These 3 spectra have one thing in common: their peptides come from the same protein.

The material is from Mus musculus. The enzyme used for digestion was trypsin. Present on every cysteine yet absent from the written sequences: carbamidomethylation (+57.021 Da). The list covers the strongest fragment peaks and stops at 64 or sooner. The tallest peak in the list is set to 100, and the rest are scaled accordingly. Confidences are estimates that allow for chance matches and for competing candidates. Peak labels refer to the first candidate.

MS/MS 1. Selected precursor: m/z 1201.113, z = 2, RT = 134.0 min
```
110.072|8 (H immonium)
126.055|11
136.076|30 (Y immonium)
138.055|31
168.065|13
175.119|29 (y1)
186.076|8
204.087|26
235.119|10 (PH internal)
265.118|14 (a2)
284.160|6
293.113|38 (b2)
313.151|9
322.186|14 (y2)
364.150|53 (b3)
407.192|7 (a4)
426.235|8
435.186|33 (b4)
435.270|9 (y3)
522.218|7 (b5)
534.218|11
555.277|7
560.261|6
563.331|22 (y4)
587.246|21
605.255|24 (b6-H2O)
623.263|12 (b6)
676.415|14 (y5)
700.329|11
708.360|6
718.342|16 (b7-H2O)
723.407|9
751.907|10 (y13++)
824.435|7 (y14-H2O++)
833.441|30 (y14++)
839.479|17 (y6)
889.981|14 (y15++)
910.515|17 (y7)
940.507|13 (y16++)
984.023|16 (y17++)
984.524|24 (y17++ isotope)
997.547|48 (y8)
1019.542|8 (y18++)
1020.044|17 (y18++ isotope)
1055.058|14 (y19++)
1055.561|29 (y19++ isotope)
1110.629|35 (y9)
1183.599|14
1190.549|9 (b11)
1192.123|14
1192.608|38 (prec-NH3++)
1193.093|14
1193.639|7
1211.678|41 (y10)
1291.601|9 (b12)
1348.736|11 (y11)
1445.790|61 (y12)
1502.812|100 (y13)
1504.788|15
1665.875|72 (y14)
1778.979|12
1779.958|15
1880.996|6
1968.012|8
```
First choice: YEAASTIYGPHTLSAYIQLFR (confidence 99%)

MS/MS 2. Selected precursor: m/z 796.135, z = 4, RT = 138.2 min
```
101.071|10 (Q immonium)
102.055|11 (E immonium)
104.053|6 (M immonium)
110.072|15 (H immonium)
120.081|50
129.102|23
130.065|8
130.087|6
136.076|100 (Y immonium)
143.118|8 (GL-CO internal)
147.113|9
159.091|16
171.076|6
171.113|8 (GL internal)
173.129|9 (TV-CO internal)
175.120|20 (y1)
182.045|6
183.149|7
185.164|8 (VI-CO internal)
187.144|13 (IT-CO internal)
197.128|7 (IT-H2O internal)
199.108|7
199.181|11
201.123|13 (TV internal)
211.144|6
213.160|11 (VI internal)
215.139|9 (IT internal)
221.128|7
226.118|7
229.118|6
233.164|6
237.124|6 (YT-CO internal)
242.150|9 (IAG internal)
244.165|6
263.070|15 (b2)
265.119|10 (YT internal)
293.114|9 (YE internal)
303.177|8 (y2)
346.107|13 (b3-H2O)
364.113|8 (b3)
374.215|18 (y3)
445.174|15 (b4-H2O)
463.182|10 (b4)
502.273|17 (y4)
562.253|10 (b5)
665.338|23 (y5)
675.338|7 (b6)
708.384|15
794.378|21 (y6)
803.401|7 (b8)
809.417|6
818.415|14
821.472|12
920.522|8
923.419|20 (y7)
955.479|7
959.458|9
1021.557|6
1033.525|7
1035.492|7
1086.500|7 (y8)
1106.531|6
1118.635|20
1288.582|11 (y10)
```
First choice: DM[Oxidation]TVVIAGLSNVYTHYITTYEEYQAQR (confidence 99%)

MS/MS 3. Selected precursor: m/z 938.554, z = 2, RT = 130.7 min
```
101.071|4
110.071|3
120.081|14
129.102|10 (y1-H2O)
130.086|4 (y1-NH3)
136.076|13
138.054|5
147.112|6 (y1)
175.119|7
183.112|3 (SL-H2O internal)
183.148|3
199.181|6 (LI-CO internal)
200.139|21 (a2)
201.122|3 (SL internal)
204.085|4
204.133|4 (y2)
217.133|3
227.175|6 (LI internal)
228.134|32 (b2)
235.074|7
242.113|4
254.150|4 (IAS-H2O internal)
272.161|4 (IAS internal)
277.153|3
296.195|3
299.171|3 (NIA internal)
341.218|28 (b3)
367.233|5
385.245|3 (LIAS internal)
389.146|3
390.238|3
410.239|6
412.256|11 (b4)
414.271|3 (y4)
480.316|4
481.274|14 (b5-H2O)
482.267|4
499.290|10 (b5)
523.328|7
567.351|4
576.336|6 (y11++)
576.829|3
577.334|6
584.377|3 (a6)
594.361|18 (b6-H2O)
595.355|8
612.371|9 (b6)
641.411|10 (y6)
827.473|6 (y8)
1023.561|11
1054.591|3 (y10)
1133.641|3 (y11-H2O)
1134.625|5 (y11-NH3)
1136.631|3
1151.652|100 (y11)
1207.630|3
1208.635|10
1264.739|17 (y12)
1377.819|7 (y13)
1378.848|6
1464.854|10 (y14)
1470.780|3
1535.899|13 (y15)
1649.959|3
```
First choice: NLIASLIPNIADRAPIGK (confidence 99%)

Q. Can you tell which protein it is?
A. Neutral ceramidase (Asah2, Q9JHE3).

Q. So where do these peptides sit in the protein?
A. DMTVVIAGLSNVYTHYITTYEEYQAQR (540-566), YEAASTIYGPHTLSAYIQLFR (567-587), NLIASLIPNIADRAPIGK (612-629).

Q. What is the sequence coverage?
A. Together they cover 66 out of 756 residues (9%).